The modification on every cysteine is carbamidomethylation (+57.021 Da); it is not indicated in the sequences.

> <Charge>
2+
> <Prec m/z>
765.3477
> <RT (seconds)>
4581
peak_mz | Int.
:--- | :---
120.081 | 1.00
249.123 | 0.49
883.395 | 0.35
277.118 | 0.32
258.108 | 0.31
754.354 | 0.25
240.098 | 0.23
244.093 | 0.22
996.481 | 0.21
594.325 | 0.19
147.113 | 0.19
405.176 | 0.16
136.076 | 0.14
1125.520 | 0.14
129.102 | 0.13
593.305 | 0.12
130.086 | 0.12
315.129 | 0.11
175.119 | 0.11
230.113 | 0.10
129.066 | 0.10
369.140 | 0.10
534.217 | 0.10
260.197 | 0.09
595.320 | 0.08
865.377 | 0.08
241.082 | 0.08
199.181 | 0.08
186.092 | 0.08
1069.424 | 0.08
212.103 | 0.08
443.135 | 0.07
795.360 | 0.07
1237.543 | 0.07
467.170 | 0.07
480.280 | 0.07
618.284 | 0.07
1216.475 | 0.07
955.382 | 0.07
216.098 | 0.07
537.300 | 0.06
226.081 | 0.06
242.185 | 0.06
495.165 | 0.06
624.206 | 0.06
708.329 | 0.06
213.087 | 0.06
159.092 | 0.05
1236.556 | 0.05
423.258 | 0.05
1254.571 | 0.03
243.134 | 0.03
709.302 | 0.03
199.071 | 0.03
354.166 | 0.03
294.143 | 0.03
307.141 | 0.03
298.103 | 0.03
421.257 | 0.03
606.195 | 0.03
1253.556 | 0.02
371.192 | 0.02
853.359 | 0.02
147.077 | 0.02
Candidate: FEQEIECGGGYIK
How sure: very strong
PTMs: only the fixed ones | Formula: C67H100N16O23S | Precursor mass error: -3.9 ppm | Cleavages seen: 11 of 12
Fragment ions: {"y1": 147.113, "y2": 260.197, "y3": 423.258, "y4": 480.280, "y5": 537.300, "y6": 594.325, "y7": 754.354, "y8": 883.395, "y9": 996.481, "y10": 1125.520, "b2": 277.118, "b3": 405.176, "b4": 534.217, "y1-18": 129.102, "y1-17": 130.086, "y2-18": 242.185, "y8-18": 865.377, "y11-17": 1236.556, "y11-18^2": 618.284, "a2": 249.123, "int EQ-28": 230.113, "int EQ-18": 240.098, "int EI": 243.134, "int EQ": 258.108, "int QEI": 371.192, "immonium F": 120.081, "immonium Y": 136.076}

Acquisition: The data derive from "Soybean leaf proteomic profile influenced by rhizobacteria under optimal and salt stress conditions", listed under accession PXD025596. Sample organism: Glycine max. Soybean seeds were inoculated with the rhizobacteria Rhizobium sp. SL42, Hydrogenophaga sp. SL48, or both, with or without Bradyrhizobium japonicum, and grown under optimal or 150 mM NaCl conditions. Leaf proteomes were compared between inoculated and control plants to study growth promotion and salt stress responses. The sample: material: leaf; setting: growth chamber, vermiculite; time: 28 days after planting. Proteins were cut into peptides with trypsin. Acquisition was done on Q Exactive HF.